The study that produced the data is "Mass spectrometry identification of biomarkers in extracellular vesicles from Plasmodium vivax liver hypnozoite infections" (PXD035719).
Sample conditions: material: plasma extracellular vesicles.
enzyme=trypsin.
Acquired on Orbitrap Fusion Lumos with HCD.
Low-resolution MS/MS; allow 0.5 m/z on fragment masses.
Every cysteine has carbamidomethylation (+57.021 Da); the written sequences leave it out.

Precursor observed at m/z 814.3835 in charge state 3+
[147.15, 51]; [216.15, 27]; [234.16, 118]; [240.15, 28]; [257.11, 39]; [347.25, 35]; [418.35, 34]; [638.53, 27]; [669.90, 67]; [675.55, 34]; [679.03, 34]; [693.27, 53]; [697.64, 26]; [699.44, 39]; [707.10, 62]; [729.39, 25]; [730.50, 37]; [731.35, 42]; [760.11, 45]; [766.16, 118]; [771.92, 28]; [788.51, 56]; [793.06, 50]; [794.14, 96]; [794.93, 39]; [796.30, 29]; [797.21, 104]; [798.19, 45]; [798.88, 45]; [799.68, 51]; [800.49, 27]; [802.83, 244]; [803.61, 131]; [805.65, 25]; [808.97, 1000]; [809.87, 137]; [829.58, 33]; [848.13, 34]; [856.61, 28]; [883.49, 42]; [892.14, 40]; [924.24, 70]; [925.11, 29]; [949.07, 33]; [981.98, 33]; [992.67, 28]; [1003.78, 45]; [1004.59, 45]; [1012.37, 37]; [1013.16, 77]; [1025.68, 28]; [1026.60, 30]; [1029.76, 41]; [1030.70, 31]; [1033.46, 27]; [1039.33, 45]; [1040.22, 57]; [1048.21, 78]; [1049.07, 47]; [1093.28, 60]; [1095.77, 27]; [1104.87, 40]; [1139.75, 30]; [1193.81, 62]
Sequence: QQNSHGGFSSTQDTVVALQALSK with a calcium ion in place of two protons (+37.947 Da); the site is not settled (fairly high, 90%)
Measured neutral mass: 2440.129 Da
Peak annotations: y1 (147.15), y2-H2O (216.15), y2 (234.16), b2 (257.11), y3 (347.25), y4 (418.35), y7 (730.50), y22-NH3+++ or y22-H2O+++ (766.16), y8 (829.58), y19++ (992.67), y10 (1029.76), y10 M+1 (1030.70), b20++ (1048.21)